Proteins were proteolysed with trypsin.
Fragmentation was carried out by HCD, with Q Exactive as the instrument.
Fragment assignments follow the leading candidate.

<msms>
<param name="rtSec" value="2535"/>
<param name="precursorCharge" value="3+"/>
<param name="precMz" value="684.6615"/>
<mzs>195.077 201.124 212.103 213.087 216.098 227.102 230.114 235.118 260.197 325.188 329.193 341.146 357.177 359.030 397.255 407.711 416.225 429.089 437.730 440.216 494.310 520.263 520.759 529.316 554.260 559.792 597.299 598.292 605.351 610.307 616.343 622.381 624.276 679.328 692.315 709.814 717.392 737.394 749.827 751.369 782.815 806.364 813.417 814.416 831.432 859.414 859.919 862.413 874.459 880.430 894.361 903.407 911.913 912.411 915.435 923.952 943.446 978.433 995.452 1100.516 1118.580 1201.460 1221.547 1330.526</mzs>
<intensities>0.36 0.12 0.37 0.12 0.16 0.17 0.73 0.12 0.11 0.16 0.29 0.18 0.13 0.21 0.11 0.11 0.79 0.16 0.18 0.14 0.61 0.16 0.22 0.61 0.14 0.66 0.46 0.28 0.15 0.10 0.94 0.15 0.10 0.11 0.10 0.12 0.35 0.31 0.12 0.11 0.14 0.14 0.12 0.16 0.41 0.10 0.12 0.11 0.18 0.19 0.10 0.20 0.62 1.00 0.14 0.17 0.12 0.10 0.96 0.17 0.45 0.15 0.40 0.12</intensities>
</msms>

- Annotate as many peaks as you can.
  y3 (329.19) | internal PEN (341.15) | y8-NH3++ (407.71) | y4 (416.23) | y10-H2O++ (520.26) | y10-NH3++ (520.76) | y5 (529.32) | y6 (616.34) | b12-H2O++ (709.81) | y7 (717.39) | y8-H2O (813.42) | y8-NH3 (814.42) | y8 (831.43) | b7 (880.43) | y9-NH3 (943.45) | b8-NH3 (978.43) | b8 (995.45) | b10 (1221.55)

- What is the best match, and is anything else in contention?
  KLTFC(cam)TEDPENTSISPGR (confidence 99%)

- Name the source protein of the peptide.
  Endothelial lipase (LIPG, Q9Y5X9), residues 459 to 476.

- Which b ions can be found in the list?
  b7, b8 and b10.

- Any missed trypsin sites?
  Yes: after K1 (1 in all).

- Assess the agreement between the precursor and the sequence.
  Since the calculated m/z is 684.6616, the error works out to -0.1 ppm.